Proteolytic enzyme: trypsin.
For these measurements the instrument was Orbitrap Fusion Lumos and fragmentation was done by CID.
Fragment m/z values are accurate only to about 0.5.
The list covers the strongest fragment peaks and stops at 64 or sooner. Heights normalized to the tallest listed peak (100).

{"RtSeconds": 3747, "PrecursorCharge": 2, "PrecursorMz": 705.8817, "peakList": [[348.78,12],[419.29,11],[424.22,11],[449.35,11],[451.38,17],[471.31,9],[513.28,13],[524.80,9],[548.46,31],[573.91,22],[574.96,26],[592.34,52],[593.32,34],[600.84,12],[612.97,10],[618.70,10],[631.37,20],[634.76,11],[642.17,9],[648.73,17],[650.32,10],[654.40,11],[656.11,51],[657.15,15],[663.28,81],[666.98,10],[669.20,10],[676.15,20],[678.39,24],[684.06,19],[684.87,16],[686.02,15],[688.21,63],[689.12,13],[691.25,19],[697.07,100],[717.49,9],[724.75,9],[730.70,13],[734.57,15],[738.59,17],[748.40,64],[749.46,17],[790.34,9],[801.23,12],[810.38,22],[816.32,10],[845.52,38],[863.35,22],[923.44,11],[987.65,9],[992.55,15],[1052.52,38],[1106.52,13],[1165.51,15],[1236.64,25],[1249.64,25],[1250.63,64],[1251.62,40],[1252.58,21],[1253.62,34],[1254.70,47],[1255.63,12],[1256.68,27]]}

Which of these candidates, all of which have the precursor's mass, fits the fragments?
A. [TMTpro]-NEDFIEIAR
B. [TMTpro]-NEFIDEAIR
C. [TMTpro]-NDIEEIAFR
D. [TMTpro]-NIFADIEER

Choose A, [TMTpro]-NEDFIEIAR.

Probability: 99%
Explained peaks: 419.29 = b1; 548.46 = b2; 663.28 = b3; 697.07 = p-H2O++; 748.40 = y6; 749.46 = y6 isotope; 810.38 = b4; 863.35 = y7; 923.44 = b5; 992.55 = y8; 1052.52 = b6; 1165.51 = b7; 1236.64 = b8